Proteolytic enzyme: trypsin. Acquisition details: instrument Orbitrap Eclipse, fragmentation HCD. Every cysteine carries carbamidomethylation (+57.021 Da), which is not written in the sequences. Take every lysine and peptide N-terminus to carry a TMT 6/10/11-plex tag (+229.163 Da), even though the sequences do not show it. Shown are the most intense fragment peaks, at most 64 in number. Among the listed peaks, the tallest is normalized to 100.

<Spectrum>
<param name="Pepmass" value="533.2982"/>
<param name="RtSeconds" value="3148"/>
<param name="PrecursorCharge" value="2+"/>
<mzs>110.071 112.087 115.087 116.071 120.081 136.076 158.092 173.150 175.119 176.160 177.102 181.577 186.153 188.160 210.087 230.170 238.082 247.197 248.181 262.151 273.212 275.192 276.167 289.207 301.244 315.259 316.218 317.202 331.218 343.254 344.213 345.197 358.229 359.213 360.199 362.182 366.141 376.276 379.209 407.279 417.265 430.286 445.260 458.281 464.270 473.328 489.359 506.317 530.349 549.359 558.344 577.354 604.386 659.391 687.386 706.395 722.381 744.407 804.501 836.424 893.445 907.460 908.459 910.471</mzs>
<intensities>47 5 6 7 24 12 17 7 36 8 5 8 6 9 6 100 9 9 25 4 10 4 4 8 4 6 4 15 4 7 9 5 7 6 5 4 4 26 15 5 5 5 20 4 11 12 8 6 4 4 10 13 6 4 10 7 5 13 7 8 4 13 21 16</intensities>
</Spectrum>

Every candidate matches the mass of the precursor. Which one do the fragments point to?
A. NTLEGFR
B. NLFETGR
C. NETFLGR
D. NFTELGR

A, sequence NTLEGFR.

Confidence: fairly high
Identified fragments: 112.087: immonium R-NH3, 120.081: immonium F, 158.092: y1-NH3, 175.119: y1, 230.170: intact tag, 316.218: a1, 344.213: b1, 362.182: y3-NH3, 379.209: y3, 417.265: a2, 445.260: b2, 530.349: a3, 558.344: b3, 659.391: a4, 687.386: b4, 722.381: y6, 744.407: b5